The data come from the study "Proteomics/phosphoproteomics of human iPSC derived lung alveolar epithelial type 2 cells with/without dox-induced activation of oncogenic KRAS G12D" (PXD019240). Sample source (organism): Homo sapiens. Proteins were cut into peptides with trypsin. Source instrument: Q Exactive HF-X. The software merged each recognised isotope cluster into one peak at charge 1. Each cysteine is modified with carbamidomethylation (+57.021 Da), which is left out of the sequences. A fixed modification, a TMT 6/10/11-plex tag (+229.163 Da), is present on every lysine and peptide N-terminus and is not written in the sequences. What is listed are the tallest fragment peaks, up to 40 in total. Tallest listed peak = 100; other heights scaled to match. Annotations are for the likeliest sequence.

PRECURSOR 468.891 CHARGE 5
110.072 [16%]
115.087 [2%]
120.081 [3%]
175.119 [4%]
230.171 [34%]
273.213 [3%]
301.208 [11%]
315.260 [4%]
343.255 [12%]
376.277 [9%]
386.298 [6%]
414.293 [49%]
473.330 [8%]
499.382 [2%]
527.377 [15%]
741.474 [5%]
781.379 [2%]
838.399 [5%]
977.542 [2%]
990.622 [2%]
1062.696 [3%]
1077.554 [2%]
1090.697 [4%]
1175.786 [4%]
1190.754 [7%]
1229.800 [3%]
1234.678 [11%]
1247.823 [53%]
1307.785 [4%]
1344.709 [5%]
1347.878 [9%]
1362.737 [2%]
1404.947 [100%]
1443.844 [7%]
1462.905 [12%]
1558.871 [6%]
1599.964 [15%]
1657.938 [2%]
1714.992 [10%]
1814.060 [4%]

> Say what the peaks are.
immonium H at 110.07, whole tag at 230.17, a1 at 315.26, b1 at 343.26, y1 at 376.28, a2 at 386.30, b2 at 414.29, y2 at 473.33, a3 at 499.38, b3 at 527.38, b5 at 741.47, y4 at 990.62, y5 at 1347.88, y6 at 1462.91, y7 at 1599.96, y8 at 1714.99, y9 at 1814.06

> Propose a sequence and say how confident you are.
{"IAIVN[Deamidated]HDKCKPK": "98%"}

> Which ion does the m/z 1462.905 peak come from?
Peak m/z 1462.905 -> y6: the last 6 residues (DKCKPK), charge 1+.

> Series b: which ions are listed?
b1, b2, b3 and b5.

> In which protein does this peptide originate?
ATP-binding cassette sub-family E member 1 (ABCE1, P61221), residues 8 to 19.

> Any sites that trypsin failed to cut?
1 skipped, after K8.